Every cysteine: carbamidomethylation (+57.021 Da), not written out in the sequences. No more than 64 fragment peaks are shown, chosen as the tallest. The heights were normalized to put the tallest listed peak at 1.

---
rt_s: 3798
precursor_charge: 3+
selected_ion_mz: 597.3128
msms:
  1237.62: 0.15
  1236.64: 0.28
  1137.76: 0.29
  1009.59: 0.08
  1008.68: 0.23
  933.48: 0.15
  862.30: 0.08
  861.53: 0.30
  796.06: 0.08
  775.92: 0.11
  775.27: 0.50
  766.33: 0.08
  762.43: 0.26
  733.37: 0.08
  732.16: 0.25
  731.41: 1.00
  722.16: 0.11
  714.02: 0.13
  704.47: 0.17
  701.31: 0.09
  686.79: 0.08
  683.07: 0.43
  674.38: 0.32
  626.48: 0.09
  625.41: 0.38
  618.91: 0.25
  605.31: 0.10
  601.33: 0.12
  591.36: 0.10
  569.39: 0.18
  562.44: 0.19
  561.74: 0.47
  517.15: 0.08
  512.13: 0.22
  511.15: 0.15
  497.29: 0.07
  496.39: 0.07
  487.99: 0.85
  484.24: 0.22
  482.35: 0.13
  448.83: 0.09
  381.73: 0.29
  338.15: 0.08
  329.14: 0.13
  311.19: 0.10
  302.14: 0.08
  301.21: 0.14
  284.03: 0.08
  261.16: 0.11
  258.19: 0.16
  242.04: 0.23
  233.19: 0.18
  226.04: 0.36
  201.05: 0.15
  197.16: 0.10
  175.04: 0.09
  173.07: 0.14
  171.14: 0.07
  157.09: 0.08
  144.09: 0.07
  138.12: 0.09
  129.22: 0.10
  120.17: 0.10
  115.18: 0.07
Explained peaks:
- y12++, 731.41
- y12+++, 487.99
- y13++, 775.27
- y11++, 683.07
- y5, 625.41
- y7, 861.53
- y6++, 381.73
- y9, 1137.76
- y10, 1236.64
- y6, 762.43
- y10++, 618.91
- b3, 242.04
- y8, 1008.68
- y4, 512.13
- y9++, 569.39
- y10 isotope, 1237.62
- a4, 301.21
- b4, 329.14
- precursor-H2O+++, 591.36
- Imm-F, 120.17
- b2, 129.22
- b4-H2O, 311.19
- y1, 175.04
- y5 isotope, 626.48
- y2, 338.15
- y13+++, 517.15
- y1-H2O, 157.09
- y8 isotope, 1009.59
Putative peptide: AGLSPQVEFVHLSSYR (confidence 99%)
Modifications: none
Chemical formula: C81H124N22O24
Monoisotopic mass: 1788.9159 Da
Precursor error: +0.4 ppm
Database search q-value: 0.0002
Protein match: Hypoxanthine phosphoribosyltransferase (hpt, A0A2N9AQD2)
Observed mass: 1788.917 Da
Order not fixed by the main ion series: A1-G2

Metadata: Taxon: Methylorubrum extorquens PA1. Digestion: trypsin. Tandem mass spectra were obtained on Orbitrap Fusion by means of HCD fragmentation. The fragment scans are low resolution (about ±0.5 m/z).